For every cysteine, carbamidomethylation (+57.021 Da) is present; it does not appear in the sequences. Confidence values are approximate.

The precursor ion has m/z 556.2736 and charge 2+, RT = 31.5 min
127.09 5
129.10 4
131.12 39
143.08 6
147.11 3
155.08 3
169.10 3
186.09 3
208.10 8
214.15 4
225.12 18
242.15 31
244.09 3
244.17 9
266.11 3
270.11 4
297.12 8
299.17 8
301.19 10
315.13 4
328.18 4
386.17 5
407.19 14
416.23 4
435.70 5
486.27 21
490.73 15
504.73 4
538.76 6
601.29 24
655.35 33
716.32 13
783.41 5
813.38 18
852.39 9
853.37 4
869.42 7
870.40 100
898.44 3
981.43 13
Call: LQGPDN(deam)GQGPK (very strong)
Modifications: deamidation on N6
Molecular formula: C46H74N14O18
Calculated mass: 1110.5306 Da
Intensity explained: 70%
Backbone bonds with an ion: 8 of 10
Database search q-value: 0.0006
Order taken from the database: L1-Q2, G7-Q8
Peak annotations: internal GP-CO at 127.09, y1-H2O at 129.10, y1 at 147.11, internal GP at 155.08, internal QG at 186.09, a2 at 214.15, b2-NH3 at 225.12, b2 at 242.15, y2 at 244.17, internal GPD at 270.11, b3 at 299.17, y3 at 301.19, y8^2 at 407.19, y9^2 at 435.70, y5 at 486.27, y10-H2O^2 at 490.73, y6 at 601.29, y7 at 716.32, y8 at 813.38, y9-H2O at 852.39, y9-NH3 at 853.37, y9 at 870.40, y10-NH3 at 981.43

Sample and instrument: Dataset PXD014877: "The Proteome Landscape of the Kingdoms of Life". Experimental condition: organism: Gallus gallus; fraction: high-pH fraction 7. Digestion enzyme: trypsin. Peptides were fragmented with HCD and the spectra were recorded on Q Exactive.